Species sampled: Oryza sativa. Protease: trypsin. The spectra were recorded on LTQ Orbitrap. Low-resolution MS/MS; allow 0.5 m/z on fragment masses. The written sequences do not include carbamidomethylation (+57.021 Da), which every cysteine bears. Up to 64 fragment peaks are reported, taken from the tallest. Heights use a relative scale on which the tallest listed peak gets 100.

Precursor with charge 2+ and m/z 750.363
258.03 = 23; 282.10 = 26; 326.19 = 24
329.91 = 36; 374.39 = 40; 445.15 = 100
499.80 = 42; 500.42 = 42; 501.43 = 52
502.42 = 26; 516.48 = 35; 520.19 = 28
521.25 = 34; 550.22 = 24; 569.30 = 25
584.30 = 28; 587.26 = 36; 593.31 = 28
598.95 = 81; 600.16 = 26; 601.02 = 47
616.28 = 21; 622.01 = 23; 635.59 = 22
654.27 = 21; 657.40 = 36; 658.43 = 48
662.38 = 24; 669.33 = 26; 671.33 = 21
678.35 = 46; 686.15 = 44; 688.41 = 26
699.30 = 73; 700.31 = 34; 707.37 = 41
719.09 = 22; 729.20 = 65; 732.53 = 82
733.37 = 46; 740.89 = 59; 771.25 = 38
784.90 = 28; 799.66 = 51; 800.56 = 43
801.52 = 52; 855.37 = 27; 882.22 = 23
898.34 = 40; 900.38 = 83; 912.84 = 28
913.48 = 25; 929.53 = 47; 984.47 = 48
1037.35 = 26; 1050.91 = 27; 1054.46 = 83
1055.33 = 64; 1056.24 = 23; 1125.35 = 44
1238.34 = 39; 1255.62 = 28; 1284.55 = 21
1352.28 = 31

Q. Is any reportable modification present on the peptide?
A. No modifications to list.

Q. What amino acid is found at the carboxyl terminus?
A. Arginine, symbol R.

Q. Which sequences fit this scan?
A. AADGGGAAEAAAAAAAQR (99%)

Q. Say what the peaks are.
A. y3 +AQR (374.39); y4 +A (445.15); y5 +A (516.48); y6 +A (587.26); y7 +A (658.43); y8 +A (729.20); y10 +EA (929.53); y14 2+ (593.31); y15 2+ +G (622.01); b3 +AAD (258.03); b7 (500.42); b10 +AEA (771.25); b12 +AA (913.48); b13 +A (984.47); y6-H2O (569.30); b14-H2O (1037.35)

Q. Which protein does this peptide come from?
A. AP2/EREBP transcription factor BABY BOOM1 (Q2R6S2), residues 145 to 162 (other genes whose proteins hold it: 2).